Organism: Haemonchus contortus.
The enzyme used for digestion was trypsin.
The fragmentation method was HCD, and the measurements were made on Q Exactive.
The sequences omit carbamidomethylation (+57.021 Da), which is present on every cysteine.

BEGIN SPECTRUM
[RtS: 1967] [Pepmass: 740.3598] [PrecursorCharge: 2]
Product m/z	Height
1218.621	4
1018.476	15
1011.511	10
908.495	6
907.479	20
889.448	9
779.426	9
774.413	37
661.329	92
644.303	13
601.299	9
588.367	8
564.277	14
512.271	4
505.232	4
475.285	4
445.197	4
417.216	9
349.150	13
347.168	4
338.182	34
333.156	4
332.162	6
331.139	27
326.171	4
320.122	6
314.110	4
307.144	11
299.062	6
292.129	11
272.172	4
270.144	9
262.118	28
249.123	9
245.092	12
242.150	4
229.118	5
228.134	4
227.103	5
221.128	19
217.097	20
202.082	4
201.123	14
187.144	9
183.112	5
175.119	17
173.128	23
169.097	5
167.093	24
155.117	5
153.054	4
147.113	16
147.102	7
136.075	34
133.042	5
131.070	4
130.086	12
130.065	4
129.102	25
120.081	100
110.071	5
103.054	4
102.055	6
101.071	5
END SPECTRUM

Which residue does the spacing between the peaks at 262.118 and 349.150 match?
That is a gap of 87.032, so it matches serine (S) (residue mass 87.032).

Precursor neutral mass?
1478.705 Da. Working: subtract the proton mass 1.00728 from the m/z, then multiply by 2.

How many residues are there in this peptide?
It has 12 residues.

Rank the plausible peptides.
FNSLEDIPPEYR
Estimated confidence: 99%
Other possibilities: none

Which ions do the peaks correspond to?
102.055 (immonium E), 120.081 (immonium F), 136.075 (immonium Y), 173.128 (internal SL-CO), 175.119 (y1), 183.112 (internal SL-H2O), 201.123 (internal SL), 202.082 (internal NS), 227.103 (internal PE), 229.118 (internal DI), 245.092 (b2-NH3), 262.118 (b2), 326.171 (internal DIP), 331.139 (b3-H2O), 338.182 (y2), 349.150 (b3), 564.277 (y4), 644.303 (y5-NH3), 661.329 (y5), 774.413 (y6), 889.448 (y7), 1018.476 (y8)

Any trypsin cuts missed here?
It has none.